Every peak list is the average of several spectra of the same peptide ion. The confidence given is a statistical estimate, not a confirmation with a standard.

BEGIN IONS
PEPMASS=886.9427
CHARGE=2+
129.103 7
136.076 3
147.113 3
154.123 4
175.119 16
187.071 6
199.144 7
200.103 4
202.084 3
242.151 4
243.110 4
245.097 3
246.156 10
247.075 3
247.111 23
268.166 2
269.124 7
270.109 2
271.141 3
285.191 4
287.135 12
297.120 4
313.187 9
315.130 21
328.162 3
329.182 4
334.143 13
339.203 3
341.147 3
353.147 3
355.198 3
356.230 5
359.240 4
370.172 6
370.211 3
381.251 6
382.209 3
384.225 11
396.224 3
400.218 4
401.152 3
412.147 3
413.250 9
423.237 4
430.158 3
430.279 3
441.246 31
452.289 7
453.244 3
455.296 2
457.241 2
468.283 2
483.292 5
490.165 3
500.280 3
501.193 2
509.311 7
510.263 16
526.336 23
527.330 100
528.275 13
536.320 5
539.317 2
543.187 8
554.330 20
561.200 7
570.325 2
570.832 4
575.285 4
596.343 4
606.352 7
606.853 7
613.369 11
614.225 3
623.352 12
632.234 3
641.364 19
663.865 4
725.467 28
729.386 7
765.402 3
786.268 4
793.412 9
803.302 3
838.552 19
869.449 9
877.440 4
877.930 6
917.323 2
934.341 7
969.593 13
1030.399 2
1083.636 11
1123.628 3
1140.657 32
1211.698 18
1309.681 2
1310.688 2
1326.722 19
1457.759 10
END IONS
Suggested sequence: ADGAMDAGNMLK[Propionamide]PALAR
Certainty: 99%
PTMs: propionamide on K12
Backbone bonds with an ion: 12 of 16
Protein: Chaperone protein ClpB (clpB, P63284)
Organism: Escherichia coli
Peak annotations: 175.12 = y1, 246.16 = y2, 359.24 = y3, 430.28 = y4, 527.33 = y5, 606.85 = y11^2, 765.40 = y14^2, 187.07 = b2, 315.13 = b4, 561.20 = b6, 632.23 = b7, 803.30 = b9, 934.34 = b10, 413.25 = y4-17, 1310.69 = y12-17, 297.12 = b4-18, 543.19 = b6-18, 614.23 = b7-18, 786.27 = b9-17, 917.32 = b10-17, 1030.40 = b11-17, 287.14 = a4, 877.93 = p-18^2, 243.11 = internal AGN

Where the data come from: The biological material was derived from Escherichia coli. Precursors were fragmented using HCD.